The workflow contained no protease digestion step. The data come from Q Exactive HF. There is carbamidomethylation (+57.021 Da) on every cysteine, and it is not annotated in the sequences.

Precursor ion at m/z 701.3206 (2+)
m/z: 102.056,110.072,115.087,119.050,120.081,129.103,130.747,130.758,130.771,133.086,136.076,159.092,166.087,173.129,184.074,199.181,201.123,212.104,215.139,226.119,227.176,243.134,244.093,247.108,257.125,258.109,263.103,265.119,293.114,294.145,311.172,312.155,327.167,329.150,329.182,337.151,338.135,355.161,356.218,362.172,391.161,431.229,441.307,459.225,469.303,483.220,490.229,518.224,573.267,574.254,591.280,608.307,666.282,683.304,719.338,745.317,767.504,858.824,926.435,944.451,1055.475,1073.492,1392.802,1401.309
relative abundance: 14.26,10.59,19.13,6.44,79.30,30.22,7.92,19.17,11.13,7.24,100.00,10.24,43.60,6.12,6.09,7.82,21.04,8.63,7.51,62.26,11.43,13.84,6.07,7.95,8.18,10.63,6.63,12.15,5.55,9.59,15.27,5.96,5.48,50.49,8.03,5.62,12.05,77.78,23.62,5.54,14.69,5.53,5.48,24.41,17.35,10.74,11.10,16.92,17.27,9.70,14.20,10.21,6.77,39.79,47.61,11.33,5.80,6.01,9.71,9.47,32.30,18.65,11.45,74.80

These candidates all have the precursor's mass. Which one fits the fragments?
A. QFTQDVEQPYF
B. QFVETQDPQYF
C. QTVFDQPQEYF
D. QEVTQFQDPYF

C

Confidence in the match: 99%
Identified fragments: 102.056 [imm. E]; 120.081 [imm. F]; 136.076 [imm. Y]; 166.087 [y1]; 173.129 [internal-TV-CO]; 201.123 [internal-TV]; 212.104 [b2-H2O]; 226.119 [internal-QP]; 244.093 [internal-DQ]; 258.109 [internal-QE]; 263.103 [internal-FD]; 265.119 [internal-EY-CO]; 293.114 [internal-EY]; 311.172 [b3-H2O]; 312.155 [b3-NH3]; 329.150 [y2]; 329.182 [b3]; 337.151 [internal-PQE-H2O]; 355.161 [internal-PQE]; 362.172 [internal-VFD]; 391.161 [internal-FDQ]; 459.225 [b4-NH3]; 483.220 [internal-QPQE]; 490.229 [internal-VFDQ]; 518.224 [internal-PQEY]; 573.267 [b5-H2O]; 574.254 [b5-NH3]; 591.280 [b5]; 666.282 [y5-NH3]; 683.304 [y5]; 719.338 [b6]; 926.435 [b8-H2O]; 944.451 [b8]; 1055.475 [b9-H2O]; 1073.492 [b9]